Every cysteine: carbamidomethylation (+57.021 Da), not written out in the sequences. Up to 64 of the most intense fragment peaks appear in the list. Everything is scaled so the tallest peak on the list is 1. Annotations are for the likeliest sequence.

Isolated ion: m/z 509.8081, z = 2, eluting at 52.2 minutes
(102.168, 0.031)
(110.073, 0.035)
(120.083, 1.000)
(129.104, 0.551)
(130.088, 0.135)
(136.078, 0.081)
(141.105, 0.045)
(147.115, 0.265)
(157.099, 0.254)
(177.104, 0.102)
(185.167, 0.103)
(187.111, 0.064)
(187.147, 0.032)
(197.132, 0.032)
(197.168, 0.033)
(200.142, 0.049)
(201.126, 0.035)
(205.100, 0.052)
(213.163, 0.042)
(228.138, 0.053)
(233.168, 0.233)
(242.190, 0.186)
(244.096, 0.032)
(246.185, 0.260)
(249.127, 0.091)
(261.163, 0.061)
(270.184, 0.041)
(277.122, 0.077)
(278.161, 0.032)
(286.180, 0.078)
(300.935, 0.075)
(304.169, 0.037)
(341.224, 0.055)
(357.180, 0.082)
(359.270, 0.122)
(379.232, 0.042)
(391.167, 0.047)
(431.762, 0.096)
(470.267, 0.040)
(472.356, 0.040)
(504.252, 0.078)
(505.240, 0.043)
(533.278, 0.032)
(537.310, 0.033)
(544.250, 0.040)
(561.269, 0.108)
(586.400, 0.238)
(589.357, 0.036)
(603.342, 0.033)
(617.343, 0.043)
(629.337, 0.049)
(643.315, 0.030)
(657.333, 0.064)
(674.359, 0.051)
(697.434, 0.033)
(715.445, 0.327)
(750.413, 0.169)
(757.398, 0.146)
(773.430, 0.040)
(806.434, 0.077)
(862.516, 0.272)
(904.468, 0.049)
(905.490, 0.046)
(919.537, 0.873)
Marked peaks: 147.115 y1, 246.185 y2, 359.270 y3, 472.356 y4, 586.400 y5, 715.445 y6, 862.516 y7, 431.762 y7++, 919.537 y8, 157.099 b2, 304.169 b3, 773.430 b7, 130.088 y1-NH3, 697.434 y6-H2O, 643.315 b6-NH3, 129.104 a2, 177.104 int GF-CO, 185.167 int IV-CO, 200.142 int NL-CO, 205.100 int GF, 213.163 int IV, 228.138 int NL, 244.096 int EN, 249.127 int FE-CO, 277.122 int FE, 341.224 int NLI, 357.180 int ENL, 391.167 int FEN, 470.267 int ENLI, 504.252 int FENL, 120.083 Imm-F
Candidates:
1) VGFENLIVK (prob. 0.99)
Elemental formula: C48H79N11O13
Monoisotopic mass: 1017.5859 Da
Error: +15.5 ppm
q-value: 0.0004

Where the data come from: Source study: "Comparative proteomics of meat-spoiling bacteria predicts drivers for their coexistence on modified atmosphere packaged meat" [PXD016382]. The sample: material: bacterial cells; medium: meat simulation medium; time: exponential growth phase. Cleaved with trypsin. For these measurements the instrument was Q Exactive HF-X and fragmentation was done by HCD.